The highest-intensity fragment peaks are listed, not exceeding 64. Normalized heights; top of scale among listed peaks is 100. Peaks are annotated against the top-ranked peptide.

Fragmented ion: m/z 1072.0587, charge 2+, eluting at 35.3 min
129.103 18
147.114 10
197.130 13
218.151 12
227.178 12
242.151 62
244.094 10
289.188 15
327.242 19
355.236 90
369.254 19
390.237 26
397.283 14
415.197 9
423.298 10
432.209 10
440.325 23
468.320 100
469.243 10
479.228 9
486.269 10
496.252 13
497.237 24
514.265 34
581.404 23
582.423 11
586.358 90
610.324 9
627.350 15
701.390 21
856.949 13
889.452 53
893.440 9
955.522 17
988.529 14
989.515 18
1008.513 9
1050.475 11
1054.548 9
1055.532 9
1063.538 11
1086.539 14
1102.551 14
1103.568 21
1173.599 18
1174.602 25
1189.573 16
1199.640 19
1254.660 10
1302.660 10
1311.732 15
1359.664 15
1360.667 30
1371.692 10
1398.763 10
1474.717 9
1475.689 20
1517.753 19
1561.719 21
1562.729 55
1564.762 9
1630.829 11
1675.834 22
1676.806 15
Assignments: none
Suggested sequence: none found
Measured neutral mass: 2142.103 Da

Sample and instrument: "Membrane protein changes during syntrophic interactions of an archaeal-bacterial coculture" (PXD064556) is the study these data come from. The study covers Nitratidesulfovibrio vulgaris str. Hildenborough and Methanococcus maripaludis S2. Enzyme: trypsin. Instrument used: Orbitrap Exploris 480. Fragmentation used: HCD.